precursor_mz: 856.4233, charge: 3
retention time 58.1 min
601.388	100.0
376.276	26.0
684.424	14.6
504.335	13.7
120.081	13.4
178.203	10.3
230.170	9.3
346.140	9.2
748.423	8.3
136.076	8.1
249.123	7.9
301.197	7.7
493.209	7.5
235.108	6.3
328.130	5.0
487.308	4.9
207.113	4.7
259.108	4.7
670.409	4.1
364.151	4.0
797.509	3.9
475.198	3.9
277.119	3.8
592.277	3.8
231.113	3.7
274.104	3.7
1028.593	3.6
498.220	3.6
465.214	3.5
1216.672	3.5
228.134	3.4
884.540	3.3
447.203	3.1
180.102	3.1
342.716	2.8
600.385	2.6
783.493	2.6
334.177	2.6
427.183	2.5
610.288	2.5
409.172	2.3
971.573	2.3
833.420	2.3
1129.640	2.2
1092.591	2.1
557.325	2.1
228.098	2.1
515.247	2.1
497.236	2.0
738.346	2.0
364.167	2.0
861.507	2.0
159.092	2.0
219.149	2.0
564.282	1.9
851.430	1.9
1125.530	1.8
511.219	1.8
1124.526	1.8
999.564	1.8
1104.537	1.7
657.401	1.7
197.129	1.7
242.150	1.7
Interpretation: EFSFVQLSDAYSTGSSLM(ox)PQK(tmt)
Assignment confidence: confident, 99%
Elemental formula: C111[13C]4H176N25[15N]O38S
Calculated monoisotopic mass: 2566.2464 Da
Precursor mass error: +0.6 ppm
Explained intensity: 81%
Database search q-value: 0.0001
Order not fixed by the main ion series: E1-F2, S8-A10, Y11-T13, G14-S16
Ion assignments:
imm. F: 120.08
imm. Y: 136.08
internal FS-CO: 207.11
internal VQ: 228.13
whole tag: 230.17
internal FS: 235.11
internal QL: 242.15
a_2: 249.12
b_2-H2O: 259.11
internal SDA: 274.10
b_2: 277.12
y_3 2+: 301.20
internal SFV: 334.18
b_3-H2O: 346.14
b_3: 364.15
y_1: 376.28
internal YSTG: 409.17
y_2-NH3: 487.31
b_4-H2O: 493.21
y_2: 504.34
b_4: 511.22
b_5-H2O: 592.28
y_3: 601.39
b_5: 610.29
y_4-CH4SO: 684.42
b_6: 738.35
y_4: 748.42
y_5-CH4SO: 797.51
b_7-H2O: 833.42
b_7: 851.43
y_5: 861.51
y_6-CH4SO: 884.54
y_7-CH4SO: 971.57
y_8-CH4SO: 1028.59
y_8: 1092.59
b_10: 1124.53
b_10 isotope: 1125.53
y_9-CH4SO: 1129.64
y_10-CH4SO: 1216.67

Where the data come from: This sample is of Mus musculus origin. Sample details: run type: fraction series; material: liver; genotype: Hlcs floxed; time: 24 h fasted; tmt mix: eGFP-injected control and iCre-injected Hlcs liver knockout; fraction: 2. The peptides result from digestion with trypsin. Fragmentation was carried out by HCD, with Orbitrap Fusion Lumos as the instrument.